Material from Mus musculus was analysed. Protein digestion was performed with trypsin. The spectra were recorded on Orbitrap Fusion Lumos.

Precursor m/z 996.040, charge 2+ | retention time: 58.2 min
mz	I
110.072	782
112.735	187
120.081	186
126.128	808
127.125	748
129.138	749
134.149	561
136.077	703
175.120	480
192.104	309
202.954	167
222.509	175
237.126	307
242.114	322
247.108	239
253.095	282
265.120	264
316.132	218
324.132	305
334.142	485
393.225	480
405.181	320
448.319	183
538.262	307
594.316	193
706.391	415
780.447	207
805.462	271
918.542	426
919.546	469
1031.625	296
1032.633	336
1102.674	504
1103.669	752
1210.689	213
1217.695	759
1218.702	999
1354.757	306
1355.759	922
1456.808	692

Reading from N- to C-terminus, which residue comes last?
R = arginine.

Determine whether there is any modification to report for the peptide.
No, there is none to report.

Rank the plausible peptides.
YTSALTHDAILVIAEAFR
Assignment confidence: firm
Other possibilities: n/a

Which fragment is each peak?
mz,ion
175.120,y1
393.225,y3
706.391,y6
805.462,y7
918.542,y8
1031.625,y9
1102.674,y10
1217.695,y11
1354.757,y12
265.120,b2
247.108,b2-18
334.142,b3-18
405.181,b4-18
237.126,a2
253.095,int(HD)
324.132,int(HDA)
110.072,imm H
120.081,imm F
136.077,imm Y
919.546,y8 isotope
1032.633,y9 isotope
1218.702,y11 isotope

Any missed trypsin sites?
There are none.

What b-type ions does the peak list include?
b2.

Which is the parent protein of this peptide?
Glutamate receptor 3 (Gria3, Q9Z2W9), residues 299 to 316.

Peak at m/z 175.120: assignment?
m/z 175.120 = y1; the last residue (R), charge 1+.